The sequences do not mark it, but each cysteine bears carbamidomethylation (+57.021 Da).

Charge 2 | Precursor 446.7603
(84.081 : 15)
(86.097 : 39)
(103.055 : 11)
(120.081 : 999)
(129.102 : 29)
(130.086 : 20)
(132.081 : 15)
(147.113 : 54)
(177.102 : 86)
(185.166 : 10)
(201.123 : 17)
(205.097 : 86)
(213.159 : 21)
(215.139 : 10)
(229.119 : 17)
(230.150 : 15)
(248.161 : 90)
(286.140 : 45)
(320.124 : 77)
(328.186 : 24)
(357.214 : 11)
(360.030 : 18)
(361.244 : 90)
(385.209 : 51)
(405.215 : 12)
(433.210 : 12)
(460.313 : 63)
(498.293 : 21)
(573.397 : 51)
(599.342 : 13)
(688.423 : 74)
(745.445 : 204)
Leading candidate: FGDIVLTK
Certainty: 99%
PTMs: none; Calculated mass: 891.5066 Da; Precursor mass error: -0.6 ppm; Intensity explained: 96%; Bonds covered: 7 of 7; Measured neutral mass: 891.506 Da
Labelled peaks: 84.081 (imm. K-NH3), 86.097 (imm. L/I), 120.081 (imm. F), 129.102 (y1-H2O+), 130.086 (y1-NH3+), 147.113 (y1+), 177.102 (a2+), 185.166 (internal IV-CO), 201.123 (internal DI-CO), 205.097 (b2+), 213.159 (internal IV), 215.139 (internal LT), 229.119 (internal DI), 230.150 (y2-H2O+), 248.161 (y2+), 286.140 (internal GDI), 320.124 (b3+), 328.186 (internal DIV), 361.244 (y3+), 385.209 (internal GDIV), 405.215 (a4+), 433.210 (b4+), 460.313 (y4+), 573.397 (y5+), 688.423 (y6+), 745.445 (y7+)

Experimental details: The sample was prepared from Methylocystis hydrogenophila. Cleavage enzyme: trypsin. These spectra were measured on Q Exactive.